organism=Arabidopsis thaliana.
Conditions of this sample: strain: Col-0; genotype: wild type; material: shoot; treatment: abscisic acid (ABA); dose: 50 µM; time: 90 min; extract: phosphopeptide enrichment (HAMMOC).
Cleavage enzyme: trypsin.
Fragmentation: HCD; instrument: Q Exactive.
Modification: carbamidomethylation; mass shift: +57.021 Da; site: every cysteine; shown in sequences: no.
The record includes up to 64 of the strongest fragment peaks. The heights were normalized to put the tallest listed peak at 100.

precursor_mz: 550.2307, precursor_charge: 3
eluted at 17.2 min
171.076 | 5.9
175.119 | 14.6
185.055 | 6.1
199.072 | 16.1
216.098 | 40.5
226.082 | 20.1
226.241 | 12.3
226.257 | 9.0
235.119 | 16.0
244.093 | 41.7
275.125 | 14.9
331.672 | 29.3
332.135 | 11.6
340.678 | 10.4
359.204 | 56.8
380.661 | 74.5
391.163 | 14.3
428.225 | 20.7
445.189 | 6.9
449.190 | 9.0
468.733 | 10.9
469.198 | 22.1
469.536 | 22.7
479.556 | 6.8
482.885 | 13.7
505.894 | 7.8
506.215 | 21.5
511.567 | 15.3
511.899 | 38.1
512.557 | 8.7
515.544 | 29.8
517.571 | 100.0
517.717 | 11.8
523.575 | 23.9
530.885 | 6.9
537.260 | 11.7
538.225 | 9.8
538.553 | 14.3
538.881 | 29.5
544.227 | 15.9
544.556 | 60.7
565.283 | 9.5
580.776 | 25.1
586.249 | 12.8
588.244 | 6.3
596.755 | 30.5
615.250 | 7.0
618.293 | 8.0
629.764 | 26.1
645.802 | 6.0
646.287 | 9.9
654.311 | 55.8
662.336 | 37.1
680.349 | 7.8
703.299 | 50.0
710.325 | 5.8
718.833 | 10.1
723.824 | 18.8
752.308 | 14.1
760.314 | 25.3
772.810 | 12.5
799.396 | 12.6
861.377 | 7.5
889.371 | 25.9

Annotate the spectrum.
175.119 is y_1; 216.098 is a_2; 226.082 is b_2-H2O; 235.119 is int(HP); 244.093 is b_2; 275.125 is int(HH); 331.672 is y_6-H3PO4(2+); 332.135 is y_5(2+); 359.204 is y_3; 380.661 is y_6(2+); 391.163 is b_3; 428.225 is y_4-H3PO4; 445.189 is b_7(2+); 449.190 is y_7(2+); 468.733 is y_8-H3PO4(2+); 469.198 is y_11(3+); 469.536 is y_11(3+) isotope; 517.571 is parent-H3PO4(3+); 517.717 is y_8(2+); 537.260 is y_9-H3PO4(2+); 544.227 is parent-H2O(3+); 544.556 is parent-NH3(3+); 565.283 is y_5-H3PO4; 580.776 is y_10-H3PO4(2+); 586.249 is y_9(2+); 596.755 is b_10-H3PO4(2+); 615.250 is b_5; 629.764 is y_10(2+); 654.311 is y_11-H3PO4(2+); 662.336 is y_6-H3PO4; 703.299 is y_11(2+); 718.833 is y_12-H3PO4(2+); 752.308 is b_6; 760.314 is y_6; 799.396 is y_7-H3PO4; 861.377 is a_7; 889.371 is b_7

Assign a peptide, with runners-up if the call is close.
#1 NEFSHHHPHS(+79.97)PSR - 99%